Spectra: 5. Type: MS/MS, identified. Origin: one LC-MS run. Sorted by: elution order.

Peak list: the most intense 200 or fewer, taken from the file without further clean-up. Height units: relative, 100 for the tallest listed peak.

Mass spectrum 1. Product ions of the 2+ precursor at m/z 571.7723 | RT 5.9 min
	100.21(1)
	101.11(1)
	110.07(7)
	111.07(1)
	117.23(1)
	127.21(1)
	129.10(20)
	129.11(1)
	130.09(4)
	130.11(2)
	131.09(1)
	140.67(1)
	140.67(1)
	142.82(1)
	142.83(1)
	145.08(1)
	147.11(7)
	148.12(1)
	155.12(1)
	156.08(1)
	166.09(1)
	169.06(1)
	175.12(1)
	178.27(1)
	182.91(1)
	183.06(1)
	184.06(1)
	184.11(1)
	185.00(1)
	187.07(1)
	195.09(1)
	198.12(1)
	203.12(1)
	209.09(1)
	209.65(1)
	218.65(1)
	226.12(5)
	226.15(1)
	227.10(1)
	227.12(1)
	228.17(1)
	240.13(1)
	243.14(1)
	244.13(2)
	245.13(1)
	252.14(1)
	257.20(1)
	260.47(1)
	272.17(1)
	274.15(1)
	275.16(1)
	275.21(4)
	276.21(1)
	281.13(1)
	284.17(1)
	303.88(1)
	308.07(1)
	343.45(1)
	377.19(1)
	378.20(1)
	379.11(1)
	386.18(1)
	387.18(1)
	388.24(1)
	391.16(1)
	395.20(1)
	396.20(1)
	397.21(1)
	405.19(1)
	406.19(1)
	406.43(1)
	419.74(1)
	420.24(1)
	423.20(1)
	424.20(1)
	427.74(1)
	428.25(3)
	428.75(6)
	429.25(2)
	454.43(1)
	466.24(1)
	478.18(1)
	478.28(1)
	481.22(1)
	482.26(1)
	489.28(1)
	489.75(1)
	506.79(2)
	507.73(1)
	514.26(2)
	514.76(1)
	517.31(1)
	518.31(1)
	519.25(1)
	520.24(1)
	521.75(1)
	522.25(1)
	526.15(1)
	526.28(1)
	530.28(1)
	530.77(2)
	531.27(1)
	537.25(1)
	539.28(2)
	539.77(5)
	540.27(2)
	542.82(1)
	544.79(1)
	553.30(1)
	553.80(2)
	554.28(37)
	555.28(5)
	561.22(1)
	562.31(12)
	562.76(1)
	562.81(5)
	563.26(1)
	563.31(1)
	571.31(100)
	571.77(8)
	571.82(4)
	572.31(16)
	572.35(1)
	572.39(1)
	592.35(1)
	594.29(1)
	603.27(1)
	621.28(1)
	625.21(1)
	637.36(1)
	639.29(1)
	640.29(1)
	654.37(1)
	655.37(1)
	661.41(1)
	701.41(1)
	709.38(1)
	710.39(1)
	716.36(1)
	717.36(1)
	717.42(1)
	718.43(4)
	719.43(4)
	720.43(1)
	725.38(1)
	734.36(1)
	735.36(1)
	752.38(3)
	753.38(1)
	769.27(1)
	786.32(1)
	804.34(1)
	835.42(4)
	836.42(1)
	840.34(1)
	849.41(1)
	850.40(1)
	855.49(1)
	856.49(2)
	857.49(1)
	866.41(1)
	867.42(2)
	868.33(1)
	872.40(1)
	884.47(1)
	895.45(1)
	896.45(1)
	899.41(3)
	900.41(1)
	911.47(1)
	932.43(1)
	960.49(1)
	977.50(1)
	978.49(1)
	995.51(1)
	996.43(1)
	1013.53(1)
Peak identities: 147.11 y1; 275.21 y2; 592.35 y5; 752.38 y6; 899.41 y7; 514.26 y8++; 244.13 b2; 391.16 b3; 769.27 b6; 868.33 b7; 996.43 b8; 129.10 y1-H2O; 130.09 y1-NH3; 257.20 y2-H2O; 734.36 y6-H2O; 835.42 y7-CH4SO; 482.26 y8-CH4SO++; 226.12 b2-H2O; 227.10 b2-NH3; 804.34 b7-CH4SO; 932.43 b8-CH4SO; 840.34 a7; 539.77 prec-CH4SO++; 562.76 prec-H2O++; 571.77 prec++; 101.11 imm K; 130.11 y1-H2O isotope; 131.09 y1-NH3 isotope; 148.12 y1 isotope; 227.12 b2-H2O isotope; 245.13 b2 isotope; 276.21 y2 isotope; 514.76 y8++ isotope; 540.27 prec-CH4SO++ isotope; 563.26 prec-H2O++ isotope; 735.36 y6-H2O isotope; 753.38 y6 isotope; 836.42 y7-CH4SO isotope; 900.41 y7 isotope
Best hit: DKM(+15.99)C(+57.02)SMVKK (confidence 0.99)
Chemical formula: C45H83N13O15S3; Calculated mass: 1141.5294 Da; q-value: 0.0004; Protein's organism: Homo sapiens

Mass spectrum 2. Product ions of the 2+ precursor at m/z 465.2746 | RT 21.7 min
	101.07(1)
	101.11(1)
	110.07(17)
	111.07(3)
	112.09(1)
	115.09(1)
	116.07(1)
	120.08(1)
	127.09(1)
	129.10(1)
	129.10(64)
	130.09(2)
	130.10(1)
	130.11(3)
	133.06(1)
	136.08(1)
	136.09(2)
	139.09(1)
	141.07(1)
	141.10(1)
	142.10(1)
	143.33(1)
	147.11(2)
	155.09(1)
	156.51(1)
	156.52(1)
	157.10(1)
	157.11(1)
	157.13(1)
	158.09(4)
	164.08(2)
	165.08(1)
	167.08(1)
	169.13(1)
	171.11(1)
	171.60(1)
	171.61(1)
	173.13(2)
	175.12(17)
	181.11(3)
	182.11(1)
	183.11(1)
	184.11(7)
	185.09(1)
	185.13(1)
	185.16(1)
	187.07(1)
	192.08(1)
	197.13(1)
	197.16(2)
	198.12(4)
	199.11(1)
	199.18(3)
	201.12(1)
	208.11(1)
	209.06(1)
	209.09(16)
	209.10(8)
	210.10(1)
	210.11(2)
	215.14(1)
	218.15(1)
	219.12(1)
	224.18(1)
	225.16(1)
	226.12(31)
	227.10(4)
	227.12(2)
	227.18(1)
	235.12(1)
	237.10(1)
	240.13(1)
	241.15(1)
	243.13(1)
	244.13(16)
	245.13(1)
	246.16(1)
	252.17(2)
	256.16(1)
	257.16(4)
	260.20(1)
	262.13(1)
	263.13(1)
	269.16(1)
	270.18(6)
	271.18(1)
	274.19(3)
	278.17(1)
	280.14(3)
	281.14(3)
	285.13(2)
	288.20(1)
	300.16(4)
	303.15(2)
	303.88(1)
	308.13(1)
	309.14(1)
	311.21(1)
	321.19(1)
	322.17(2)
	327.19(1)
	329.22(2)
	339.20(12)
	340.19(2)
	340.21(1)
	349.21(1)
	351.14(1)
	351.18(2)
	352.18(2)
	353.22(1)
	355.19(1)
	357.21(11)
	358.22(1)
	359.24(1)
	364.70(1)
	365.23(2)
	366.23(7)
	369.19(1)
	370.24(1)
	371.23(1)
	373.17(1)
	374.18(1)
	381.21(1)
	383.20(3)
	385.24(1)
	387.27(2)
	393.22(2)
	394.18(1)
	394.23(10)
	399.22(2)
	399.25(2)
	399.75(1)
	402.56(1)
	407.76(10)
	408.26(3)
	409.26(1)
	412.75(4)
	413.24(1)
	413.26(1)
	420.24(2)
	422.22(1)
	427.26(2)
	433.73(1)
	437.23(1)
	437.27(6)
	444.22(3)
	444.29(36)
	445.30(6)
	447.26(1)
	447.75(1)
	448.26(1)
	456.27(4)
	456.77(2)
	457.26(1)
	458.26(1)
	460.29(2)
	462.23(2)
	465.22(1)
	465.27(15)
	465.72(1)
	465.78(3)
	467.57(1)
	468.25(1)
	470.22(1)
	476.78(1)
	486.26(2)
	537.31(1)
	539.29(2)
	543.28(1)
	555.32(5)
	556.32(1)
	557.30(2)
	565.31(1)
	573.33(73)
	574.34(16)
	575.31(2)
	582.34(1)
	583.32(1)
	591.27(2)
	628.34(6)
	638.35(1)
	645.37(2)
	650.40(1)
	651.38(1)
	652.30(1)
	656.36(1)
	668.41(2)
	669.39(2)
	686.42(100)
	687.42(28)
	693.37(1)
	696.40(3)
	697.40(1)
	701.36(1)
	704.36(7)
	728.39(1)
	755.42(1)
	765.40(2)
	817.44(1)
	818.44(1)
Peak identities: 175.12 y1; 274.19 y2; 387.27 y3; 444.29 y4; 573.33 y5; 686.42 y6; 407.76 y7++; 244.13 b2; 357.21 b3; 486.26 b4; 543.28 b5; 656.36 b6; 157.11 y1-H2O; 158.09 y1-NH3; 257.16 y2-NH3; 370.24 y3-NH3; 427.26 y4-NH3; 555.32 y5-H2O; 278.17 y5-H2O++; 668.41 y6-H2O; 669.39 y6-NH3; 399.25 y7-NH3++; 226.12 b2-H2O; 227.10 b2-NH3; 339.20 b3-H2O; 340.19 b3-NH3; 468.25 b4-H2O; 235.12 b4-NH3++; 638.35 b6-H2O; 329.22 a3; 458.26 a4; 456.27 prec-H2O++; 456.77 prec-NH3++; 171.11 internal GL; 187.07 internal EG; 215.14 internal LE-CO; 243.13 internal LE; 270.18 internal GLV; 300.16 internal LEG; 353.22 internal KLE-H2O; 371.23 internal KLE; 399.22 internal EGLV; 101.11 imm K; 112.09 imm R-NH3; 227.12 b2-H2O isotope; 245.13 b2 isotope; 271.18 internal GLV isotope; 340.21 b3-H2O isotope; 358.22 b3 isotope; 399.75 y7-NH3++ isotope; 408.26 y7++ isotope; 445.30 y4 isotope; 574.34 y5 isotope; 687.42 y6 isotope
Best hit: DKLEGLVR (confidence 0.99)
Chemical formula: C40H72N12O13; Calculated mass: 928.5342 Da; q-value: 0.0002; Protein's organism: Homo sapiens

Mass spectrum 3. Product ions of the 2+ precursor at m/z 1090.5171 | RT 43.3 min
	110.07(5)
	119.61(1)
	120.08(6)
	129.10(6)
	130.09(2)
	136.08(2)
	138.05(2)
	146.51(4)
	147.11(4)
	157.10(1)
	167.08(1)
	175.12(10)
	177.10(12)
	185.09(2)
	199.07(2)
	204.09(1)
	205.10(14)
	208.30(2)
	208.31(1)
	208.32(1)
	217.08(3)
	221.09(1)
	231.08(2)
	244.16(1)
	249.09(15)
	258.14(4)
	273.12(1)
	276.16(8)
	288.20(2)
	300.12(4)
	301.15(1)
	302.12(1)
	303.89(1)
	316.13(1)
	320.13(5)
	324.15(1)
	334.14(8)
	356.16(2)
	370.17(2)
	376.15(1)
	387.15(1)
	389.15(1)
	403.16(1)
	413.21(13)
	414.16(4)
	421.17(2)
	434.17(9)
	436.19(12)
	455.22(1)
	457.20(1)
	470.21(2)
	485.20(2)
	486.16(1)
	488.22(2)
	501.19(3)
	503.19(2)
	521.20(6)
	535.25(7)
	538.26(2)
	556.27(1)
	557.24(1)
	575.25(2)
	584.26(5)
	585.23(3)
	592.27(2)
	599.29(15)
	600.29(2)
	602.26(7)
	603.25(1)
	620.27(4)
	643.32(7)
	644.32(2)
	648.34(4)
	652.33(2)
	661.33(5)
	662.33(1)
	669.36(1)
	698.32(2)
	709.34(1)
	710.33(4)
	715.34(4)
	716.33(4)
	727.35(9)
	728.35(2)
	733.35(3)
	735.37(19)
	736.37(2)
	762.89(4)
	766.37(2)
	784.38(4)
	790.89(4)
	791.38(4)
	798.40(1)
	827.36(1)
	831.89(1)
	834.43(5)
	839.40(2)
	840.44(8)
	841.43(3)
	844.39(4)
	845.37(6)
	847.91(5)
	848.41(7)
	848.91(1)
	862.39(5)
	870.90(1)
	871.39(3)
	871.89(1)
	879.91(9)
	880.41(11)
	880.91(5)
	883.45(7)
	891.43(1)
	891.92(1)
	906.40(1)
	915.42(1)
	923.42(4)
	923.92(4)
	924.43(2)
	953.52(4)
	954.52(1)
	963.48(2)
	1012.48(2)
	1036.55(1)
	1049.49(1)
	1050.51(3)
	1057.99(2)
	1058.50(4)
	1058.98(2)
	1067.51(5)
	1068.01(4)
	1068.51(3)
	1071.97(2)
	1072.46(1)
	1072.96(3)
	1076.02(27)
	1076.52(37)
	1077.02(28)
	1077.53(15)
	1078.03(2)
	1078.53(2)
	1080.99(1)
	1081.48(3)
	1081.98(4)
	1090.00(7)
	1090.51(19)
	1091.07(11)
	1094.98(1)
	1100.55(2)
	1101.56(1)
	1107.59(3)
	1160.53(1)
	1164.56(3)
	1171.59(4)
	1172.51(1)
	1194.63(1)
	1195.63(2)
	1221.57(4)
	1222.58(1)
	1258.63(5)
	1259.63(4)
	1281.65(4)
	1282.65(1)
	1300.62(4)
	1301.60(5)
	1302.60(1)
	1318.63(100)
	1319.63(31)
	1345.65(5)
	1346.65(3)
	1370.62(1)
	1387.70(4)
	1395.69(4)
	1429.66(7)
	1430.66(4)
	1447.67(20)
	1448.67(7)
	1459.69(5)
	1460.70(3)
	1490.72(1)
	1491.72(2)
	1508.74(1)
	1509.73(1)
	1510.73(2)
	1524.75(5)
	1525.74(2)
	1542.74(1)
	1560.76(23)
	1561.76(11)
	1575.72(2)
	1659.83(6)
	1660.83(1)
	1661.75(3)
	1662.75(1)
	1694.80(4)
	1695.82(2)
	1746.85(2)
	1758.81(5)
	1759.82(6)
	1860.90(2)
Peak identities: 147.11 y1; 276.16 y2; 436.19 y3; 535.25 y4; 648.34 y5; 735.37 y6; 834.43 y7; 963.48 y8; 1050.51 y9; 1164.56 y10; 1221.57 y11; 1318.63 y12; 1447.67 y13; 1560.76 y14; 1659.83 y15; 1746.85 y16; 1860.90 y17; 249.09 b2; 320.13 b3; 434.17 b4; 521.20 b5; 620.27 b6; 733.35 b7; 862.39 b8; 129.10 y1-H2O; 130.09 y1-NH3; 258.14 y2-H2O; 1300.62 y12-H2O; 1301.60 y12-NH3; 1429.66 y13-H2O; 1542.74 y14-H2O; 185.09 b2-CH4SO; 231.08 b2-H2O; 302.12 b3-H2O; 370.17 b4-CH4SO; 457.20 b5-CH4SO; 503.19 b5-H2O; 556.27 b6-CH4SO; 602.26 b6-H2O; 603.25 b6-NH3; 669.36 b7-CH4SO; 715.34 b7-H2O; 716.33 b7-NH3; 798.40 b8-CH4SO; 844.39 b8-H2O; 845.37 b8-NH3; 221.09 a2; 592.27 a6; 1090.51 prec++; 199.07 internal SE-H2O; 217.08 internal SE; 273.12 internal ANS; 301.15 internal NSV; 356.16 internal PGNS; 389.15 internal VC(+57.02)E; 485.20 internal PGNSE; 736.37 y6 isotope; 1222.58 y11 isotope; 1319.63 y12 isotope; 1430.66 y13-H2O isotope; 1448.67 y13 isotope; 1561.76 y14 isotope; 1660.83 y15 isotope
Best hit: M(+15.99)TANSVLEPGNSEVSLVC(+57.02)EK (confidence 0.99)
Chemical formula: C89H150N24O35S2; Calculated mass: 2179.0137 Da; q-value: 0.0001; Protein's organism: Homo sapiens

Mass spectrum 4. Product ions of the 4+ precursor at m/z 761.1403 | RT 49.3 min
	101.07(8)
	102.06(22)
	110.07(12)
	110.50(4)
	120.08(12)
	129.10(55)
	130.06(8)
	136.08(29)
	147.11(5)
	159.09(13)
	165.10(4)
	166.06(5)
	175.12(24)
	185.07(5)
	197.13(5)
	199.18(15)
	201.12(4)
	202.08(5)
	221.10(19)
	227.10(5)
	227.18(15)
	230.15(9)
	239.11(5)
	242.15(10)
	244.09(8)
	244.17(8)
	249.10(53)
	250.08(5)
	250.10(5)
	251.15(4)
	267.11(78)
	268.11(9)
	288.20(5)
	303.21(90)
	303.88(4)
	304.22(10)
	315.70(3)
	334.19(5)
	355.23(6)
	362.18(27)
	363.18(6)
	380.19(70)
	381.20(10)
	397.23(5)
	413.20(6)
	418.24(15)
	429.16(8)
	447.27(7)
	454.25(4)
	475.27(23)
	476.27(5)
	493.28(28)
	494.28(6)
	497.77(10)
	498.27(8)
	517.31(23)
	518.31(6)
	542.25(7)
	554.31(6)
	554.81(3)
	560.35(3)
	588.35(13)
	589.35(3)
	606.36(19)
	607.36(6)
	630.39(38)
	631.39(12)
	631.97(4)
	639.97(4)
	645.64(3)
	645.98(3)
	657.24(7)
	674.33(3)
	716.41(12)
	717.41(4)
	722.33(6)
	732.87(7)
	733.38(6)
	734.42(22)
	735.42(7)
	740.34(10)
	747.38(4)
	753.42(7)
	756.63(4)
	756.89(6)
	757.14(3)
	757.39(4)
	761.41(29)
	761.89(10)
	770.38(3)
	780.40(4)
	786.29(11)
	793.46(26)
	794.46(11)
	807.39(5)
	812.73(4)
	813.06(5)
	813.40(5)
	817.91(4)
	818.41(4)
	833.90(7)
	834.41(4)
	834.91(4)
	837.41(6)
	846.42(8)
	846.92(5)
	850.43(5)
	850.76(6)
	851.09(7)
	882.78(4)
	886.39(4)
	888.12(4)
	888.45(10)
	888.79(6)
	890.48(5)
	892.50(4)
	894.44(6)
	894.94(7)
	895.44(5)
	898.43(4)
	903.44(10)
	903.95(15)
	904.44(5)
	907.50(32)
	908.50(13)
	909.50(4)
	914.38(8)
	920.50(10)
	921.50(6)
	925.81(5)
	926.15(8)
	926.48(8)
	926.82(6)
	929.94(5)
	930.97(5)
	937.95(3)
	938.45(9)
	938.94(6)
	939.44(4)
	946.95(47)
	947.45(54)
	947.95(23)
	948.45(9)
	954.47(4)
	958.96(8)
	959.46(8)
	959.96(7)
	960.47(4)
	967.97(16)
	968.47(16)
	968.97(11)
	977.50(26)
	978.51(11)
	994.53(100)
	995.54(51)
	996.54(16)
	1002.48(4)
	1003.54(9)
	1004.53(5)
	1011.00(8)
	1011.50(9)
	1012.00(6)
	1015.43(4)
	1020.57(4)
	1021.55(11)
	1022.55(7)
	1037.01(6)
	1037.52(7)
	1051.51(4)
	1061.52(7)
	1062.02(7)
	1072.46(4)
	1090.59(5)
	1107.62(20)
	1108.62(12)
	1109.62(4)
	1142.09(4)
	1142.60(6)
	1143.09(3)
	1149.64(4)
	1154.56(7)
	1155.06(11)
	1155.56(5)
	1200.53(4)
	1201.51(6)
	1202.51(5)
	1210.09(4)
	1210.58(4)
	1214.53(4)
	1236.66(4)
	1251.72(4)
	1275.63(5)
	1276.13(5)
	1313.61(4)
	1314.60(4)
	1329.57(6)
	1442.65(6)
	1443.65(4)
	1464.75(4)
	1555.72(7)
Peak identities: 175.12 y1; 303.21 y2; 418.24 y3; 517.31 y4; 630.39 y5; 315.70 y5++; 793.46 y6; 397.23 y6++; 907.50 y7; 454.25 y7++; 994.53 y8; 497.77 y8++; 1107.62 y9; 554.31 y9++; 1236.66 y10; 1464.75 y13; 732.87 y13++; 833.90 y15++; 898.43 y16++; 946.95 y17++; 1011.00 y18++; 674.33 y18+++; 1061.52 y19++; 1154.56 y20++; 812.73 y21+++; 850.43 y22+++; 888.12 y23+++; 925.81 y24+++; 267.11 b2; 380.19 b3; 493.28 b4; 606.36 b5; 734.42 b6; 920.50 b7; 1021.55 b8; 1149.64 b9; 817.91 b14++; 846.42 b15++; 903.44 b16++; 967.97 b17++; 645.64 b17+++; 890.48 y7-NH3; 977.50 y8-NH3; 1090.59 y9-NH3; 937.95 y17-H2O++; 938.45 y17-NH3++; 1002.48 y18-NH3++; 1210.09 y21-NH3++; 249.10 b2-H2O; 362.18 b3-H2O; 475.27 b4-H2O; 588.35 b5-H2O; 716.41 b6-H2O; 1003.54 b8-H2O; 1004.53 b8-NH3; 780.40 b13-H2O++; 837.41 b15-H2O++; 894.44 b16-H2O++; 958.96 b17-H2O++; 102.06 a1; 239.11 a2; 756.63 prec-H2O++++; 199.18 internal II-CO; 201.12 internal IS; 202.08 internal SN; 227.10 internal PE; 227.18 internal II; 230.15 internal TK; 242.15 internal IQ; 244.09 internal NE; 251.15 internal HI; 355.23 internal IIQ; 429.16 internal PESD; 101.07 imm Q; 110.07 imm H; 136.08 imm Y; 159.09 imm W; 250.10 b2-H2O isotope; 268.11 b2 isotope; 304.22 y2 isotope; 363.18 b3-H2O isotope; 381.20 b3 isotope; 476.27 b4-H2O isotope; 494.28 b4 isotope; 498.27 y8++ isotope; 518.31 y4 isotope; 554.81 y9++ isotope; 589.35 b5-H2O isotope; 607.36 b5 isotope; 631.39 y5 isotope; 645.98 b17+++ isotope; 717.41 b6-H2O isotope; 733.38 y13++ isotope; 735.42 b6 isotope; 756.89 prec-H2O++++ isotope; 757.14 prec-H2O++++ 2nd isotope; 757.39 prec-H2O++++ 3rd isotope; 794.46 y6 isotope; 813.06 y21+++ isotope; 813.40 y21+++ 2nd isotope; 818.41 b14++ isotope; 834.41 y15++ isotope; 834.91 y15++ 2nd isotope; 846.92 b15++ isotope; 850.76 y22+++ isotope; 851.09 y22+++ 2nd isotope; 888.45 y23+++ isotope; 888.79 y23+++ 2nd isotope; 894.94 b16-H2O++ isotope; 895.44 b16-H2O++ 2nd isotope; 903.95 b16++ isotope; 904.44 b16++ 2nd isotope; 908.50 y7 isotope; 909.50 y7 2nd isotope; 921.50 b7 isotope; 926.15 y24+++ isotope; 926.48 y24+++ 2nd isotope; 926.82 y24+++ 3rd isotope; 938.94 y17-NH3++ isotope; 939.44 y17-NH3++ 2nd isotope; 947.45 y17++ isotope; 947.95 y17++ 2nd isotope; 948.45 y17++ 3rd isotope; 959.46 b17-H2O++ isotope; 959.96 b17-H2O++ 2nd isotope; 968.47 b17++ isotope; 968.97 b17++ 2nd isotope; 978.51 y8-NH3 isotope; 995.54 y8 isotope; 996.54 y8 2nd isotope; 1011.50 y18++ isotope; 1012.00 y18++ 2nd isotope; 1022.55 b8 isotope; 1062.02 y19++ isotope; 1108.62 y9 isotope; 1109.62 y9 2nd isotope; 1155.06 y20++ isotope; 1155.56 y20++ 2nd isotope; 1210.58 y21-NH3++ isotope
Best hit: EHIIIQWTKPESDGGNEISNYLVDKR (confidence 0.99)
Chemical formula: C134H209N37O44; Calculated mass: 3040.5254 Da; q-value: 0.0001; Protein's organism: Homo sapiens

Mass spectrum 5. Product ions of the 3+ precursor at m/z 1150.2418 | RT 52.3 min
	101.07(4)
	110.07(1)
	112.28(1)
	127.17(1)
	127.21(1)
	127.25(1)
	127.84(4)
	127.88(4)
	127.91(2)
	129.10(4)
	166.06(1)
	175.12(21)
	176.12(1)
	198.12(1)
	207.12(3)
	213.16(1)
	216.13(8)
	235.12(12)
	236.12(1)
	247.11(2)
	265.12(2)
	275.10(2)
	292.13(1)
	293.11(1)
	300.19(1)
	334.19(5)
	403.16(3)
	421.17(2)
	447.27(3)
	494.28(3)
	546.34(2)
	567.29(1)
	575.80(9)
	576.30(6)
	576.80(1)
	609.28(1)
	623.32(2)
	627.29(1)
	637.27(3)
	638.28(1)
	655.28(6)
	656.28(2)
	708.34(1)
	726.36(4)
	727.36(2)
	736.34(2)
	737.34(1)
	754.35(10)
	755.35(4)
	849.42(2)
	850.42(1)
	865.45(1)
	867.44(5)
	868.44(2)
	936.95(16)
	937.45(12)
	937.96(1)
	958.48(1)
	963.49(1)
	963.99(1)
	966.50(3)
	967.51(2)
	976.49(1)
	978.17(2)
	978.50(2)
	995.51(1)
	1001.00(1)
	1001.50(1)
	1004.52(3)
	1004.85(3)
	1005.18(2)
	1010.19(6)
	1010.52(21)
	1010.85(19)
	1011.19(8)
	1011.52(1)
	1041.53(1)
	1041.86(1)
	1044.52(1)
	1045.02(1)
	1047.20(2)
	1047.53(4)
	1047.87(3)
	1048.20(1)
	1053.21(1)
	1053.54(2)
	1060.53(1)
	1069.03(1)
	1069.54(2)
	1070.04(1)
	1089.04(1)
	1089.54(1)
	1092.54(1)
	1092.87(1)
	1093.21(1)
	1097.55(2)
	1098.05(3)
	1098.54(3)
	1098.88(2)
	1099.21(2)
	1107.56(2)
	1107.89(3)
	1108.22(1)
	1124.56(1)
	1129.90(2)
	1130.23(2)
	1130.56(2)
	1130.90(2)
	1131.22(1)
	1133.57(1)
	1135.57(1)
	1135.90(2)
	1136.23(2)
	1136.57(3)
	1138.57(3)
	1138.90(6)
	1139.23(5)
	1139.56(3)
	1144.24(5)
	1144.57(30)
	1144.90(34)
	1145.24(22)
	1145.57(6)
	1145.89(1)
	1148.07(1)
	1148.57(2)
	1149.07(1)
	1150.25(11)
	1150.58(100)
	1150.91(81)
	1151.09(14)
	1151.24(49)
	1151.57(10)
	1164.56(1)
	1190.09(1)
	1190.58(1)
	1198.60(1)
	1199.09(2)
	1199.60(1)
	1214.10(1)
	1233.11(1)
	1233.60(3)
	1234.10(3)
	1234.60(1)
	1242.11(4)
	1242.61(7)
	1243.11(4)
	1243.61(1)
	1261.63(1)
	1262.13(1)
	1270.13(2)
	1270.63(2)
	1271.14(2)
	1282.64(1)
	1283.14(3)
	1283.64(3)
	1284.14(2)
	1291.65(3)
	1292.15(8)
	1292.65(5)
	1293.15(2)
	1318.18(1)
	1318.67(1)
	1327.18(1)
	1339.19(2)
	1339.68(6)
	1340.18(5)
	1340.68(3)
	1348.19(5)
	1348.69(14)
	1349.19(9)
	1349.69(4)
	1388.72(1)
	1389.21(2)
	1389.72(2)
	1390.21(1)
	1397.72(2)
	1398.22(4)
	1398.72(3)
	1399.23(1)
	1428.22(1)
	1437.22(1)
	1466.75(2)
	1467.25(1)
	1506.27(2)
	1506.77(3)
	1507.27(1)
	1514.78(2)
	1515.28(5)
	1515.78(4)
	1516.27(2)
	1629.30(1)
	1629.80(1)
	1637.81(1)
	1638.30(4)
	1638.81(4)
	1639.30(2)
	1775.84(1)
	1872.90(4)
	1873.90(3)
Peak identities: 175.12 y1; 494.28 y3; 623.32 y4; 865.45 y6; 575.80 y8++; 963.49 y15++; 1069.03 y17++; 1097.55 y18++; 1148.07 y19++; 1198.60 y20++; 1242.11 y21++; 1291.65 y22++; 1348.19 y23++; 1397.72 y24++; 1514.78 y26++; 1010.19 y26+++; 293.11 b2; 421.17 b3; 655.28 b5; 754.35 b6; 867.44 b7; 966.50 b8; 1637.81 b28++; 976.49 y7-H2O; 1133.57 y8-NH3; 567.29 y8-NH3++; 1060.53 y17-NH3++; 1089.04 y18-NH3++; 1190.09 y20-NH3++; 1233.11 y21-H2O++; 1233.60 y21-NH3++; 1282.64 y22-H2O++; 1283.14 y22-NH3++; 1339.19 y23-H2O++; 1339.68 y23-NH3++; 1388.72 y24-H2O++; 1389.21 y24-NH3++; 1506.27 y26-NH3++; 275.10 b2-H2O; 403.16 b3-H2O; 637.27 b5-H2O; 736.34 b6-H2O; 849.42 b7-H2O; 265.12 a2; 627.29 a5; 726.36 a6; 1144.24 prec-H2O+++; 1144.57 prec-NH3+++; 207.12 internal PH-CO; 213.16 internal VI; 235.12 internal PH; 292.13 internal YQ; 300.19 internal IVS; 334.19 internal PHV; 447.27 internal PHVI; 546.34 internal PHVIV; 101.07 imm Q; 110.07 imm H; 176.12 y1 isotope; 236.12 internal PH isotope; 576.30 y8++ isotope; 576.80 y8++ 2nd isotope; 638.28 b5-H2O isotope; 656.28 b5 isotope; 727.36 a6 isotope; 737.34 b6-H2O isotope; 755.35 b6 isotope; 850.42 b7-H2O isotope; 868.44 b7 isotope; 963.99 y15++ isotope; 967.51 b8 isotope; 1069.54 y17++ isotope; 1070.04 y17++ 2nd isotope; 1089.54 y18-NH3++ isotope; 1098.05 y18++ isotope; 1098.54 y18++ 2nd isotope; 1144.90 prec-NH3+++ isotope; 1145.24 prec-NH3+++ 2nd isotope; 1145.57 prec-NH3+++ 3rd isotope; 1148.57 y19++ isotope; 1149.07 y19++ 2nd isotope; 1199.09 y20++ isotope; 1199.60 y20++ 2nd isotope; 1234.10 y21-NH3++ isotope; 1234.60 y21-NH3++ 2nd isotope; 1242.61 y21++ isotope; 1243.11 y21++ 2nd isotope; 1243.61 y21++ 3rd isotope; 1283.64 y22-NH3++ isotope; 1284.14 y22-NH3++ 2nd isotope; 1292.15 y22++ isotope; 1292.65 y22++ 2nd isotope; 1293.15 y22++ 3rd isotope; 1340.18 y23-NH3++ isotope; 1340.68 y23-NH3++ 2nd isotope; 1348.69 y23++ isotope; 1349.19 y23++ 2nd isotope; 1349.69 y23++ 3rd isotope; 1389.72 y24-NH3++ isotope; 1390.21 y24-NH3++ 2nd isotope; 1398.22 y24++ isotope; 1398.72 y24++ 2nd isotope; 1399.23 y24++ 3rd isotope; 1506.77 y26-NH3++ isotope; 1507.27 y26-NH3++ 2nd isotope; 1515.28 y26++ isotope; 1515.78 y26++ 2nd isotope; 1516.27 y26++ 3rd isotope
Best hit: EYQPHVIVSTTGPNPFTTLTDRELEEYRR (confidence 0.99)
Chemical formula: C152H234N42O50; Calculated mass: 3447.7059 Da; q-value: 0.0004; Protein's organism: Homo sapiens

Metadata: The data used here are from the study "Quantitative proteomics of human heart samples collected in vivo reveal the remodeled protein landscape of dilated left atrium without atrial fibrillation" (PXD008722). Sample origin: Homo sapiens. The sample: material: right atrium biopsy; clinical group: mitral valve regurgitation; fraction: 12. Cleavage enzyme: trypsin. Spectra were acquired by HCD fragmentation; the instrument was Q Exactive.